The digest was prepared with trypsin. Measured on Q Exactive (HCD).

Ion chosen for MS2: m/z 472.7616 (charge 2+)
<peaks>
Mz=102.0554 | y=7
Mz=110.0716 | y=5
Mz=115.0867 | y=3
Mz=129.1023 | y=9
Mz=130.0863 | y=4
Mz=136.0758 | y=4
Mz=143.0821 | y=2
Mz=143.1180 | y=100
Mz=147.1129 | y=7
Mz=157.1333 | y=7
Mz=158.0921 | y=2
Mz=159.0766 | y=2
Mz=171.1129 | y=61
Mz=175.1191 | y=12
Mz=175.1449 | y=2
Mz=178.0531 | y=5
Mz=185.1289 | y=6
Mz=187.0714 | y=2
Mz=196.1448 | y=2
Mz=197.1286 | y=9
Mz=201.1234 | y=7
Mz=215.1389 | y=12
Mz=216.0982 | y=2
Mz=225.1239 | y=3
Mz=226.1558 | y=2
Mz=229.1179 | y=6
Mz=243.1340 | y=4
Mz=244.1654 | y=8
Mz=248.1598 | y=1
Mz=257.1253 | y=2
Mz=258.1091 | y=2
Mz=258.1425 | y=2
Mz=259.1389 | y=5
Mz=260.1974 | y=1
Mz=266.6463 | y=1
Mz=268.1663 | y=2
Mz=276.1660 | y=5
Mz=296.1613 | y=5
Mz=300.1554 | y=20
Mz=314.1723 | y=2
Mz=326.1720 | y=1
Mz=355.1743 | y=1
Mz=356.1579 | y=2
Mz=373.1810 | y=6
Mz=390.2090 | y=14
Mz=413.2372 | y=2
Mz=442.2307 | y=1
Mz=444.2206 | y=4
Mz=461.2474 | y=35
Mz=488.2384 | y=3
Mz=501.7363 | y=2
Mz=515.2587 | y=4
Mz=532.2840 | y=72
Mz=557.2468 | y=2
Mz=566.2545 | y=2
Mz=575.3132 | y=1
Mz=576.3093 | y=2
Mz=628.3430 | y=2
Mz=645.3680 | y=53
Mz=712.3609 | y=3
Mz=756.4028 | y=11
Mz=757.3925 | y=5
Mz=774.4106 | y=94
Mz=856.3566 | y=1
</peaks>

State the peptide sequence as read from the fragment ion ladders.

The precursor's neutral mass is 943.509 Da, given m/z 472.7616 and charge 2+.

y series, reading in from the C-terminus, initial value water plus a proton (19.018):
y1 175.1191: +156.1013 = R
y2 276.1660: +101.0469 = T
y3 390.2090: +114.0430 = N
y4 461.2474: +71.0384 = A
y5 532.2840: +71.0366 = A
y6 645.3680: +113.0840 = L/I
y7 774.4106: +129.0426 = E
The gap from the last y ion to the whole peptide (MH+) is 170.11, which corresponds to a gap consistent with A + V, or G + L/I

b ions: N-terminus first, starting mass one proton (1.007):
b2 171.1129: +170.1056 = a gap consistent with A + V, or G + L/I
b3 300.1554: +129.0425 = E
b4 413.2372: +113.0818 = L/I

The steps fix (170.1056 Da)ELAANTR, where a mass stands for residues that they leave open. Each L may be isoleucine.

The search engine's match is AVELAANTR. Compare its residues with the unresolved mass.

- AV: calculated 170.106, observed 170.1056
Total: 943.509 Da calculated, 943.509 Da from the precursor.

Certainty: firm
Identified fragments: 102.0554 = immonium E | 115.0867 = internal AA-CO | 143.0821 = internal AA | 143.1180 = a2 | 157.1333 = internal LA-CO | 158.0921 = y1-NH3 | 171.1129 = b2 | 175.1191 = y1 | 185.1289 = internal LA | 201.1234 = internal VE-CO | 215.1389 = internal EL-CO | 216.0982 = internal NT | 225.1239 = internal EL-H2O | 229.1179 = internal VE | 243.1340 = internal EL | 257.1253 = internal AAN | 259.1389 = y2-NH3 | 266.6463 = y5^2 | 276.1660 = y2 | 296.1613 = internal ELA-H2O | 300.1554 = b3 | 314.1723 = internal ELA | 373.1810 = y3-NH3 | 390.2090 = y3 | 413.2372 = b4 | 444.2206 = y4-NH3 | 461.2474 = y4 | 515.2587 = y5-NH3 | 532.2840 = y5 | 628.3430 = y6-NH3 | 645.3680 = y6 | 756.4028 = y7-H2O | 774.4106 = y7